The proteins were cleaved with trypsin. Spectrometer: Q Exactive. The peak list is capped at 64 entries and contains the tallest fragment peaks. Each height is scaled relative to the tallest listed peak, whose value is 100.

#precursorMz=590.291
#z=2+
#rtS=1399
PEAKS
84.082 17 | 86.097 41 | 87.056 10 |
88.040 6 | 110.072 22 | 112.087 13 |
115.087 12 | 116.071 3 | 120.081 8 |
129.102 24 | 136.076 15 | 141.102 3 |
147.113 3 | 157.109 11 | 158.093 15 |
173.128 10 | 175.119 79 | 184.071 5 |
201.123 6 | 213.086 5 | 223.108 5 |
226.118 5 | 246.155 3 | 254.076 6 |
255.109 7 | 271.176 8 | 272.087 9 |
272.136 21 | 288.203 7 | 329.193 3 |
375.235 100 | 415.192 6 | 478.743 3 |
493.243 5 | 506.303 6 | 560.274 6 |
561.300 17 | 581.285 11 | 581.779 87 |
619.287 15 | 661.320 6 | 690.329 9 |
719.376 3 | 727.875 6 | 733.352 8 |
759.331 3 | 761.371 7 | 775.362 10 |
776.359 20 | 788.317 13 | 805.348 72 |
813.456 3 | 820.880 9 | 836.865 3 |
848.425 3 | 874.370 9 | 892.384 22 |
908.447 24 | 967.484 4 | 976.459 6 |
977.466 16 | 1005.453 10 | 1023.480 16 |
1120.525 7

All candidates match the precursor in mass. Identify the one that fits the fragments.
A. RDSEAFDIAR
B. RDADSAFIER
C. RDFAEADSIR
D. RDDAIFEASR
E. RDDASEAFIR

Candidate C.

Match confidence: very high
Labelled peaks: imm L/I 86.097 | imm D 88.040 | imm R-NH3 112.087 | imm F 120.081 | y1-H2O 157.109 | y1-NH3 158.093 | internal SI-CO 173.128 | y1 175.119 | internal SI 201.123 | b2-NH3 255.109 | y2-NH3 271.176 | b2 272.136 | y2 288.203 | y3 375.235 | y5 561.300 | p-H2O++ 581.285 | p-NH3++ 581.779 | b5 619.287 | b6 690.329 | y7 761.371 | b7-NH3 788.317 | b7 805.348 | b8-H2O 874.370 | b8 892.384 | y8 908.447 | a9 977.466 | b9 1005.453 | y9 1023.480